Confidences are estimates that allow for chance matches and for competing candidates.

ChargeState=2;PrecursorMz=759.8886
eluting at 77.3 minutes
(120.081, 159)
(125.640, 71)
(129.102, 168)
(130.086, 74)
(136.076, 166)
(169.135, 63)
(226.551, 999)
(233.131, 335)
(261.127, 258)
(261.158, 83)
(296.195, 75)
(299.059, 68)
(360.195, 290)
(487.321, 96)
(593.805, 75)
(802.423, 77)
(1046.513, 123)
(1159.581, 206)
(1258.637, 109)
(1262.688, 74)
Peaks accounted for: 261.158 (y2), 487.321 (y4), 802.423 (y7), 1046.513 (y9), 1159.581 (y10), 261.127 (b2), 360.195 (b3), 1258.637 (b11), 129.102 (y1-H2O), 130.086 (y1-NH3), 296.195 (b3-CH4SO), 233.131 (a2)
Match: M(ox)LVLDEADELLNK
Estimated probability: 0.99
Competing matches: nothing close
PTMs: oxidation on M1
Formula: C65H111N15O24S
Calculated monoisotopic mass: 1517.7647 Da
Cleavages seen: 6 of 12
Observed mass: 1517.763 Da

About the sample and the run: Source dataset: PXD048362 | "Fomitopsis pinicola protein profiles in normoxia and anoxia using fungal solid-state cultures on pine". Sample organism: Fomitopsis pinicola. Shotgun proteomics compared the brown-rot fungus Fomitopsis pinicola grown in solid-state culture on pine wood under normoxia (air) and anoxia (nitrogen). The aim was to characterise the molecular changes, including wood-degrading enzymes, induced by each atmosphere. Enzyme: trypsin. Run on Orbitrap Exploris 480.